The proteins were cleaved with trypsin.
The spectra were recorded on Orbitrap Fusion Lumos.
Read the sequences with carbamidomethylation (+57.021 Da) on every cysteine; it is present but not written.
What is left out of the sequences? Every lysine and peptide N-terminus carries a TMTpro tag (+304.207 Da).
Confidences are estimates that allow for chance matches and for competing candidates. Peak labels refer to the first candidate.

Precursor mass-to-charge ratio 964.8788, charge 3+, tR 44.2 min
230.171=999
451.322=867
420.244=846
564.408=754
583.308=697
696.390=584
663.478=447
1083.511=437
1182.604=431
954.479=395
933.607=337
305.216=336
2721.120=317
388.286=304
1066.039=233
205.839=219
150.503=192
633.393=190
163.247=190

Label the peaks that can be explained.
y1 +K (451.322) | y2 +L (564.408) | y3 +V (663.478) | y6 +GNV (933.607) | b1 +D (420.244) | b2 +Y (583.308) | b3 +I (696.390) | b5 +EE (954.479) | b6 +E (1083.511) | b7 +V (1182.604) | b13^2 (1066.039) | cleaved tag (305.216)

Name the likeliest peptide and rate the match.
DYIEEEVTDEKGNVVLK
Probability: 0.99

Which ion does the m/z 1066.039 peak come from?
m/z 1066.039, ion b13^2, the first 13 residues (DYIEEEVTDEKGN), charge 2+.